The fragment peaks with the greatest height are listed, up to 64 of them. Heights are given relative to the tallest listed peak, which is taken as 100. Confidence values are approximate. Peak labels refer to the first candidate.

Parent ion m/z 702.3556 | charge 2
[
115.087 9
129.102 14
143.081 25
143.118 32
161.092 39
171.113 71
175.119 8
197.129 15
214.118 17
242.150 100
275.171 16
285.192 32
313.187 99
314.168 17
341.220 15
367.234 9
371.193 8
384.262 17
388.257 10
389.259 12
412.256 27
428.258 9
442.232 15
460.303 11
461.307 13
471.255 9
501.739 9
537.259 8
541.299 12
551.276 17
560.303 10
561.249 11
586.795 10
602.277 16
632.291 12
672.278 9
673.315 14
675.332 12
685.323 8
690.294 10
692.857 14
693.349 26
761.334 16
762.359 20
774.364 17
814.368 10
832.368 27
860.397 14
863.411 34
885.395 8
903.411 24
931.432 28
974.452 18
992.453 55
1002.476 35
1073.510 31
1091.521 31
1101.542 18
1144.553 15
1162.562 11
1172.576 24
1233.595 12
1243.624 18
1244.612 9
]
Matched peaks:
y2 161.092
y6 560.303
y7 675.332
y8 762.359
y9 863.411
y10 992.453
y11 1091.521
y12 1162.562
y13 1233.595
b2 171.113
b3 242.150
b4 313.187
b5 412.256
b6 541.299
b11 1101.542
b11++ 551.276
b12 1172.576
b12++ 586.795
b13 1243.624
y2-H2O 143.081
y3-H2O 214.118
y11-H2O 1073.510
y11-H2O++ 537.259
y12-H2O 1144.553
a2 143.118
a4 285.192
a5 384.262
precursor-H2O++ 693.349
AAVE internal 371.193
Candidate: VAAAVETSDKEAAAA
Conf.: high, 99%
Modifications: none
Elemental formula: C58H98N16O24
Bond coverage: 11 of 14
Protein: Small ribosomal subunit protein bS20 (rpsT, B2UM23)
Location: 35-49
Termini: one end was not made by the enzyme

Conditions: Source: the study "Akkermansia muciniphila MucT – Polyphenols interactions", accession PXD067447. Organism: Akkermansia muciniphila ATCC BAA-835. Recorded for this sample: strain: MucT (ATCC BAA-835); material: cells; medium: basal medium; treatment: vehicle control; time: 12 h. The digesting enzyme was trypsin. These are HCD spectra acquired on Orbitrap Exploris 480.